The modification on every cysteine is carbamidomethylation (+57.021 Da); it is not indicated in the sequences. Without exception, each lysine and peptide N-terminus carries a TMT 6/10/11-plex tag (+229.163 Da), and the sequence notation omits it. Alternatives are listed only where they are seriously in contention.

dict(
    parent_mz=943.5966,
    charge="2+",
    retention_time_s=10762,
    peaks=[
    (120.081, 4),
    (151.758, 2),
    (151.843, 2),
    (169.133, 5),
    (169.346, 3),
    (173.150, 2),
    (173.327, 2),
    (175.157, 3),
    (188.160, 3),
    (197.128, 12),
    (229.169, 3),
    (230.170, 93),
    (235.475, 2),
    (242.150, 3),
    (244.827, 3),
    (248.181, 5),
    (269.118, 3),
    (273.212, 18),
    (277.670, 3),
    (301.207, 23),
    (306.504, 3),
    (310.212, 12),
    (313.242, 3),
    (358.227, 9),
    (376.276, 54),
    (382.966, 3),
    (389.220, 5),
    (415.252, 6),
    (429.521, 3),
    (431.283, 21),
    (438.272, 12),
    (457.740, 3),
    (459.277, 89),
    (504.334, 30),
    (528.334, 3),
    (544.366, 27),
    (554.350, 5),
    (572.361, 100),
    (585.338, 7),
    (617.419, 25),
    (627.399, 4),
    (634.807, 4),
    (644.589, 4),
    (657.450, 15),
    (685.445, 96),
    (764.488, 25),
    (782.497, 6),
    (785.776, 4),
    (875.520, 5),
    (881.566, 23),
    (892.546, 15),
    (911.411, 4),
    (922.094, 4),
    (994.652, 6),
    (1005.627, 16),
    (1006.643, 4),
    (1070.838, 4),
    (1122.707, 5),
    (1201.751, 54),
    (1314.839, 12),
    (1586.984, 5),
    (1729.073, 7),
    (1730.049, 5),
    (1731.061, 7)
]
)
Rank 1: AGTLLPVIQFLQK
Confidence: firm, 99%
Also possible: nothing close
Mass error: -1.1 ppm; Explained intensity: 88%; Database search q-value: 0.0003; Observed mass: 1885.179 Da
Labelled peaks:
m/z 376.276: y1
m/z 504.334: y2
m/z 617.419: y3
m/z 764.488: y4
m/z 892.546: y5
m/z 1005.627: y6
m/z 1201.751: y8
m/z 1314.839: y9
m/z 301.207: b1
m/z 358.227: b2
m/z 459.277: b3
m/z 572.361: b4
m/z 685.445: b5
m/z 782.497: b6
m/z 881.566: b7
m/z 994.652: b8
m/z 1122.707: b9
m/z 875.520: y5-17
m/z 554.350: b4-18
m/z 273.212: a1
m/z 431.283: a3
m/z 544.366: a4
m/z 657.450: a5
m/z 169.133: internal-PV-28
m/z 197.128: internal-PV
m/z 242.150: internal-IQ
m/z 310.212: internal-LPV
m/z 389.220: internal-IQF
m/z 438.272: internal-PVIQ
m/z 585.338: internal-PVIQF
m/z 120.081: Imm-F
m/z 230.170: intact tag

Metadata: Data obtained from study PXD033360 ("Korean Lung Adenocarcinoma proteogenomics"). Species of origin: Homo sapiens. Sample details: material: lung tissue; clinical group: never-smoker lung adenocarcinoma without EGFR or ALK alteration; extract: tryptic peptides, high-pH reversed-phase fraction, global proteome; fraction: 12. The peptides come from proteins digested with trypsin. The mass spectrometer used was Q Exactive, with HCD as the fragmentation method.